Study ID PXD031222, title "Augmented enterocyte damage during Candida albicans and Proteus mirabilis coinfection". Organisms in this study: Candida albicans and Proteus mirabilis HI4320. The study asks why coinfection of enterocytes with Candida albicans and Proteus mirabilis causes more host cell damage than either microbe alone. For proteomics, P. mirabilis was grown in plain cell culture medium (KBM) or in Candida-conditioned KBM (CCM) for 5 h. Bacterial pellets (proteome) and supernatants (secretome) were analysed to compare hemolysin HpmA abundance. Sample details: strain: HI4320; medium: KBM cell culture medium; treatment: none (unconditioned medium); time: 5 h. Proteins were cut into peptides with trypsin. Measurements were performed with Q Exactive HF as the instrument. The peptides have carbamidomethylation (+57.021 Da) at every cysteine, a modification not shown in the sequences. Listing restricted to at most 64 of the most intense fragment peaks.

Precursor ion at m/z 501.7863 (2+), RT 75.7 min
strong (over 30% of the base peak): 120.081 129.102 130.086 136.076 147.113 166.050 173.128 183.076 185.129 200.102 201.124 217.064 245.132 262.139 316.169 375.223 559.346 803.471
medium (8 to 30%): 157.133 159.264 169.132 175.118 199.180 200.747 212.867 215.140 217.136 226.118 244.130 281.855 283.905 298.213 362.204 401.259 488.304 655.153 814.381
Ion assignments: 147.113 (y1); 262.139 (y2); 375.223 (y3); 488.304 (y4); 559.346 (y5); 803.471 (y7); 200.102 (b2); 129.102 (y1-H2O); 130.086 (y1-NH3); 244.130 (y2-H2O); 183.076 (b2-NH3); 298.213 (internal LAL); 316.169 (internal MLA)
What it could be:
1) AQMLALLDK (99%)
Mods: none
Chemical formula: C44H79N11O13S
Calculated monoisotopic mass: 1001.5580 Da
Matched intensity: 52%
Backbone bonds with an ion: 6 of 8
Protein match: Quinone-dependent D-lactate dehydrogenase (dld, B4ETB6)
Measured neutral mass: 1001.558 Da
Order not shown by the fragments: A1-Q2, M3-L4